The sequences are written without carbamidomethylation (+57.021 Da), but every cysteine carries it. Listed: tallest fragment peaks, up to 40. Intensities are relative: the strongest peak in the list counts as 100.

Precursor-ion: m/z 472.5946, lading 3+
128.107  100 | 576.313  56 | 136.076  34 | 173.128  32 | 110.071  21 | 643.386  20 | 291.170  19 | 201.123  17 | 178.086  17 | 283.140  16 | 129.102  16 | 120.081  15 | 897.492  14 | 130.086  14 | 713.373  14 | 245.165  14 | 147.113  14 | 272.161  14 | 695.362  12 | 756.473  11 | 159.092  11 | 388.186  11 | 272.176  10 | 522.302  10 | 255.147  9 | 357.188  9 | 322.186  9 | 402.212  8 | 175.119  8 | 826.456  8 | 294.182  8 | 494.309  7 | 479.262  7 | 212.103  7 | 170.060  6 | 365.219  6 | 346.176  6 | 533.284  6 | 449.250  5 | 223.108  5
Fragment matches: 110.071 = imm H | 120.081 = imm F | 128.107 = a1 | 129.102 = y1-18 | 130.086 = y1-17 | 136.076 = imm Y | 147.113 = y1 | 173.128 = int. SL-28 | 201.123 = int. SL | 212.103 = int. PN | 272.161 = int. SLA | 283.140 = int. PNA | 291.170 = a2 | 294.182 = y2 | 322.186 = int. ALH | 357.188 = y6^2 | 365.219 = y3 | 388.186 = b3-18 | 449.250 = y8^2 | 479.262 = y4 | 576.313 = y5 | 713.373 = y6 | 826.456 = y7 | 897.492 = y8
Ranked matches:
#1 [Acetyl]-LYSLALHPNAFK (prob. 0.99)
Molecular formula: C68H102N16O17 | Theoretical neutral mass: 1414.7609 Da | Source protein: DNA-dependent protein kinase catalytic subunit (PRKDC, P78527) | Protein's organism: Homo sapiens | Measured neutral mass: 1414.762 Da | Residues whose order the peaks leave open: L1-L4

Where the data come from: Species: Homo sapiens. Conditions of this sample: clinical group: histologically normal; time: adult; material: testis; extract: SDS-PAGE gel protein fractionation; method: gel fractionation, LTQ Orbitrap Elite; fraction: 03. Protein cleavage by trypsin. Fragmentation type: HCD.